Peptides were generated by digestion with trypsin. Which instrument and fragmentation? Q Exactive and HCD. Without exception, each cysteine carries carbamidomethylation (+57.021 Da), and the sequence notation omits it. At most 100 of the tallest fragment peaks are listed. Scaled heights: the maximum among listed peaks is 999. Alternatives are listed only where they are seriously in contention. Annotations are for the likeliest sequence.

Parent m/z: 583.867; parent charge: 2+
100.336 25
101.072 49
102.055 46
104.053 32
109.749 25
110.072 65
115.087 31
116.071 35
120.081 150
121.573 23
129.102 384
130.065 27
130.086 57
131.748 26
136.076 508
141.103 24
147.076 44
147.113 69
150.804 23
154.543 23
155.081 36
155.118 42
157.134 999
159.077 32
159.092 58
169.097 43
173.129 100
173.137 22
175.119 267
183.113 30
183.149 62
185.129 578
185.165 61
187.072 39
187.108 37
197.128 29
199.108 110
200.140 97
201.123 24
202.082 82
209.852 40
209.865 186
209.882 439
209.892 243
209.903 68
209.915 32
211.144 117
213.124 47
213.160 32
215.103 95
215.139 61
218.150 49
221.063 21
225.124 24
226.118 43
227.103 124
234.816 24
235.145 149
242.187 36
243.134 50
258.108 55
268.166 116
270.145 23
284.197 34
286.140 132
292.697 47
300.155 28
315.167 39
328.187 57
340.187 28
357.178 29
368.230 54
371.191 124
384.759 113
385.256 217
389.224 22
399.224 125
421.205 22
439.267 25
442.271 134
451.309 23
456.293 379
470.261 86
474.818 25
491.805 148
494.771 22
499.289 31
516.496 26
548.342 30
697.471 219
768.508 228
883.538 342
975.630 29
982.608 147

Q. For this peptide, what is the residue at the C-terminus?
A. R, that is, arginine.

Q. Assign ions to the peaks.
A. y1 +R at 175.12; y3 +PL at 385.26; y4 +A at 456.29; y5(2+) +K at 292.70; y6 +L at 697.47; y7 +A at 768.51; y7(2+) at 384.76; y8 +D at 883.54; y8(2+) at 442.27; y9 +V at 982.61; y9(2+) at 491.81; y10(2+) +L at 548.34; b2 +AL at 185.13; b3 +V at 284.20; b4 +D at 399.22; b5 +A at 470.26; y3-NH3 at 368.23; y4-NH3 at 439.27; a2 at 157.13; internal AP-CO at 141.10; internal DA-CO at 159.08; internal AP at 169.10; internal PL-CO at 183.15; internal LV-CO at 185.17; internal DA at 187.07; internal VD-CO at 187.11; internal KA at 200.14; internal PL at 211.14; internal LV at 213.16; internal VD at 215.10; internal LK at 242.19; internal VDA at 286.14; internal DAL at 300.16; internal LVD at 328.19

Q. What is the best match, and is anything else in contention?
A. ALVDALKAPLR 99%

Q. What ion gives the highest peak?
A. The ion a2 accounts for m/z 157.134: the first 2 residues (AL), charge 1+, minus CO.

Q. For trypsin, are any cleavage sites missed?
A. The count is 1, after K7.